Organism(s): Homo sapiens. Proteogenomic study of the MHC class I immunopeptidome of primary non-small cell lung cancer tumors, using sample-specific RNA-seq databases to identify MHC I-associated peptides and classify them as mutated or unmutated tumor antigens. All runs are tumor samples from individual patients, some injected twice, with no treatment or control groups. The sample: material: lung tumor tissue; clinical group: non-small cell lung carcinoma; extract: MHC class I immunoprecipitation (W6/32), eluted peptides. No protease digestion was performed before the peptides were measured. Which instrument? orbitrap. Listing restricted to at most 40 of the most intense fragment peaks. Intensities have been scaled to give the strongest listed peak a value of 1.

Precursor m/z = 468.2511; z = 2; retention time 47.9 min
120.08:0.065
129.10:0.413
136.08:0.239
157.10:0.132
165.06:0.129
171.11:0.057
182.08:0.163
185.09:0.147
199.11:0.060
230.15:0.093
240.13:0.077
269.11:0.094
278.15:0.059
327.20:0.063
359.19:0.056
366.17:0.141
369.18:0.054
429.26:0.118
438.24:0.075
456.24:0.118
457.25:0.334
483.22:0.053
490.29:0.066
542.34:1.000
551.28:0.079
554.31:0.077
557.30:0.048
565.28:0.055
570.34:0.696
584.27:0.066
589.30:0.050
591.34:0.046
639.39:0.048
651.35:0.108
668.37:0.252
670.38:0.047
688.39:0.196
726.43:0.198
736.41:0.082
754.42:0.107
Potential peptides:
1) TARGAIPSY | fairly confident, 90%
2) RATQIPSY | doubtful, 5%
Different peptides fit this precursor.
Intensity explained: 54% | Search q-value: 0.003 | Species: Homo sapiens | Precursor neutral mass: 934.488 Da | Stretches of unproven order: T1-A5
Annotated peaks under the best match: 136.08 = immonium Y, 182.08 = y1, 269.11 = y2, 366.17 = y3, 429.26 = a5, 457.25 = b5, 542.34 = a6, 570.34 = b6, 589.30 = y6-H2O, 726.43 = a8, 736.41 = b8-H2O, 754.42 = b8